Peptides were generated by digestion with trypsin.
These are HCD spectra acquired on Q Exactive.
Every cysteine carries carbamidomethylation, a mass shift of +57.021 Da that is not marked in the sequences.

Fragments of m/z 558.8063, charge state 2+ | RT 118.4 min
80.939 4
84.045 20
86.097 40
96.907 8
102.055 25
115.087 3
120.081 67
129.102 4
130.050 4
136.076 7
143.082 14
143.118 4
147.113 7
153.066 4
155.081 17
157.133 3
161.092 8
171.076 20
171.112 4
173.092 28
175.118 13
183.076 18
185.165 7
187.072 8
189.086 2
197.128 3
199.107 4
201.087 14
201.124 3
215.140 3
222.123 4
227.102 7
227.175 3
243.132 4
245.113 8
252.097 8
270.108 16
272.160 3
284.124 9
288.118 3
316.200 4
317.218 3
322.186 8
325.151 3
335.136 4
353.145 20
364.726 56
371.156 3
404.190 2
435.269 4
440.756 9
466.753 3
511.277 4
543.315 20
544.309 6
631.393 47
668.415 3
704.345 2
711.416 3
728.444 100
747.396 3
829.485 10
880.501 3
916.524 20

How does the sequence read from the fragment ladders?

The precursor ion at m/z 558.8063 carries charge 2+, so its neutral mass is 1115.598 Da.

y ions read from the C-terminal end; the starting point is water plus a proton (19.018):
y1 175.118: +156.100 = R
y2 322.186: +147.068 = F
y3 435.269: +113.083 = L/I
y5 631.393: +196.124 = a mass that would fit P + V
y6 728.444: +97.051 = P
y7 829.485: +101.041 = T
y8 916.524: +87.039 = S
From: last y ion; to: whole peptide (MH+); difference: 200.08 = a mass that would fit A + E

b ions: N-terminus first, starting mass one proton (1.007):
b2 201.087: +200.080 = a mass that would fit A + E
b3 288.118: +87.031 = S

Combined: [200.080]STP[196.124]LFR. These steps give only the mass of each gap. Mass does not tell L from I, so L stands for either.

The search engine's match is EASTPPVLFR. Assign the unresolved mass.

200.080 Da is EA, whose residues add up to 200.080.
196.124 Da is PV, whose residues add up to 196.121.
Its calculated mass is 1115.598 Da, and the precursor gives 1115.598.

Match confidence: 0.99
Ion assignments: 84.045 immonium E-H2O | 86.097 immonium L/I | 102.055 a1 | 120.081 immonium F | 161.092 internal-ST-CO | 171.076 internal-ST-H2O | 171.112 internal-TP-CO | 173.092 a2 | 175.118 y1 | 183.076 b2-H2O | 189.086 internal-ST | 197.128 internal-PV | 199.107 internal-TP | 201.087 b2 | 270.108 b3-H2O | 288.118 b3 | 316.200 y5^2 | 322.186 y2 | 364.726 y6^2 | 371.156 b4-H2O | 435.269 y3 | 631.393 y5 | 711.416 y6-NH3 | 728.444 y6 | 829.485 y7 | 916.524 y8